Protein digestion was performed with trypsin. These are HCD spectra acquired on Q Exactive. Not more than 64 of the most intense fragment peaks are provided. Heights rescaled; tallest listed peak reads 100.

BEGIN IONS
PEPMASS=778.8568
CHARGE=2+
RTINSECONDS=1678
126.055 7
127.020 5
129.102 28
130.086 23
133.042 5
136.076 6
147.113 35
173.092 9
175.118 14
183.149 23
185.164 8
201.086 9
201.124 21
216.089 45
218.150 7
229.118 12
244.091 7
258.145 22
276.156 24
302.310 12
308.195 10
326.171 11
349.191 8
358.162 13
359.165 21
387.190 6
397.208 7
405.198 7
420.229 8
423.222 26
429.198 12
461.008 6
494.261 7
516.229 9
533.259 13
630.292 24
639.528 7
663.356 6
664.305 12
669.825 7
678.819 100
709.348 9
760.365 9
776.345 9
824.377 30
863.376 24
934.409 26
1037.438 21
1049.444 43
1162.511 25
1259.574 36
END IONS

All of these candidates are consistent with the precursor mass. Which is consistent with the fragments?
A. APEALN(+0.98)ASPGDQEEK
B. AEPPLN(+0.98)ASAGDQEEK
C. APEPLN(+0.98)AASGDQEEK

Chosen: B (AEPPLN(+0.98)ASAGDQEEK).

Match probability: 0.99
Annotation: 129.102 y1-H2O; 130.086 y1-NH3; 147.113 y1; 173.092 a2; 201.086 b2; 201.124 internal-LN(+0.98)-CO; 229.118 internal-LN(+0.98); 244.091 internal-DQ; 258.145 y2-H2O; 276.156 y2; 308.195 internal-PPL; 326.171 internal-PLN(+0.98); 387.190 y3-H2O; 397.208 internal-PLN(+0.98)A; 405.198 y3; 423.222 internal-PPLN(+0.98); 494.261 internal-PPLN(+0.98)A; 516.229 y4-NH3; 533.259 y4; 630.292 y12²⁺; 678.819 y13²⁺; 776.345 y7; 863.376 y8; 934.409 y9; 1049.444 y10; 1162.511 y11; 1259.574 y12